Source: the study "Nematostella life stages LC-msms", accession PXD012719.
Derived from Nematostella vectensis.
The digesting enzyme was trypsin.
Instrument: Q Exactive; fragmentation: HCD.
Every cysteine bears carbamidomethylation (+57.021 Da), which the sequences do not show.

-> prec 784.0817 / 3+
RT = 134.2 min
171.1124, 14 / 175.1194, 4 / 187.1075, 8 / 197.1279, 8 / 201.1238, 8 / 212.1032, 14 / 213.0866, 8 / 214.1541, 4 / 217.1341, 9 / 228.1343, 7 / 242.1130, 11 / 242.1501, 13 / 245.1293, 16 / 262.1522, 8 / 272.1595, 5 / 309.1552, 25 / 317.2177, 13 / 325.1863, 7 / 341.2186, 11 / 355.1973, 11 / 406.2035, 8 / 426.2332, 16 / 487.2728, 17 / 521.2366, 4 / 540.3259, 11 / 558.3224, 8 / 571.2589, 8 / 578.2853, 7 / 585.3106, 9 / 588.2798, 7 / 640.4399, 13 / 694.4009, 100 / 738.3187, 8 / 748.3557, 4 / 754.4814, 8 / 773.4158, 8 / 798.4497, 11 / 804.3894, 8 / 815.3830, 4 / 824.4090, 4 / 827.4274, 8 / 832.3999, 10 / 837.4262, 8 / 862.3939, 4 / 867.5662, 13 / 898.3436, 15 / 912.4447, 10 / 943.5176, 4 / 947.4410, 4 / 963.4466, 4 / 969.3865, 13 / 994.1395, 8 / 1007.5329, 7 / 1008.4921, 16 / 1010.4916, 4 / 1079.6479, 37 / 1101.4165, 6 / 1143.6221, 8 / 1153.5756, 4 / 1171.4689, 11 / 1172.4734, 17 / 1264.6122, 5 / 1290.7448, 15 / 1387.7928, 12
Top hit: AVANMTPFMPPNPDINPLLGLK (very high, 99%)
PTMs: none | Chemical formula: C107H172N26O29S2 | Theoretical neutral mass: 2349.2225 Da | Error: +0.3 ppm | Explained intensity: 53% | Bonds covered: 11 of 21 | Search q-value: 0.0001 | Protein: AB hydrolase-1 domain-containing protein (NEMVEDRAFT_v1g237970, A7RFZ6) | Residues: 346-367 | Taxon: Nematostella vectensis | Residues whose order the peaks leave open: A1-V2, N4-T6, P7-F8, P11-N12, P13-D14, P17-L19, G20-K22
Fragment annotation:
* 171.11 = b2
* 212.10 = internal PN
* 213.09 = internal PD
* 214.15 = a3
* 217.13 = internal PF-CO
* 228.13 = internal IN
* 242.15 = b3
* 245.13 = internal PF
* 309.16 = internal PPN
* 317.22 = y3
* 325.19 = internal INP
* 521.24 = internal PPNPD
* 540.33 = y10²⁺
* 571.26 = b6-NH3
* 588.28 = b6
* 640.44 = y6
* 694.40 = y13²⁺
* 754.48 = y7
* 815.38 = b8-NH3
* 832.40 = b8
* 867.57 = y8
* 963.45 = b9
* 1079.65 = y10
* 1290.74 = y12
* 1387.79 = y13